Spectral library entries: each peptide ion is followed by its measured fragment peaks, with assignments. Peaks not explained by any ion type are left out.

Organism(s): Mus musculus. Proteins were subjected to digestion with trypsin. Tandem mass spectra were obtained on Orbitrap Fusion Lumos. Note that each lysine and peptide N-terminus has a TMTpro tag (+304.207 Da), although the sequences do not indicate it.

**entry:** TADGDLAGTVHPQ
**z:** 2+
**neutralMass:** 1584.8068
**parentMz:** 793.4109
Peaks
mz:110.071 h:86.5 annotation:H immonium
mz:147.076 h:19.5 annotation:y1+
mz:159.076 h:2.3 annotation:int. GT
mz:209.140 h:5.8 annotation:int. VH-CO
mz:212.103 h:5.0 annotation:int. AGT-H2O
mz:226.119 h:1.6 annotation:y2-H2O+
mz:227.103 h:8.2 annotation:y2-NH3+
mz:230.114 h:1.9 annotation:int. AGT
mz:235.119 h:16.6 annotation:int. HP
mz:237.134 h:2.3 annotation:int. VH
mz:244.129 h:100.0 annotation:y2+
mz:305.214 h:5.2 annotation:intact tag
mz:329.183 h:1.8 annotation:int. AGTV
mz:363.178 h:17.2 annotation:y3-H2O+
mz:378.268 h:3.1 annotation:a1+
mz:381.188 h:17.2 annotation:y3+
mz:395.203 h:4.2 annotation:int. GTVH
mz:406.262 h:17.1 annotation:b1+
mz:477.299 h:9.7 annotation:b2+
mz:592.326 h:30.6 annotation:b3+
mz:638.328 h:3.9 annotation:y6+
mz:649.348 h:4.6 annotation:b4+
mz:709.364 h:2.5 annotation:y7+
mz:746.366 h:3.9 annotation:b5-H2O+
mz:764.375 h:98.1 annotation:b5+
mz:784.904 h:2.7 annotation:precursor-NH3++
mz:822.449 h:4.7 annotation:y8+
mz:849.466 h:2.2 annotation:a6+
mz:877.459 h:67.4 annotation:b6+
mz:920.506 h:2.3 annotation:a7+
mz:948.495 h:43.4 annotation:b7+
mz:994.495 h:6.6 annotation:y10+
mz:1005.517 h:28.2 annotation:b8+
mz:1078.568 h:7.6 annotation:a9+
mz:1088.554 h:41.5 annotation:b9-H2O+
mz:1106.564 h:39.5 annotation:b9+
mz:1177.640 h:7.3 annotation:a10+
mz:1187.615 h:22.1 annotation:b10-H2O+
mz:1205.632 h:20.2 annotation:b10+
mz:1314.701 h:5.7 annotation:a11+
mz:1342.693 h:10.1 annotation:b11+
END
ID confidence: 99%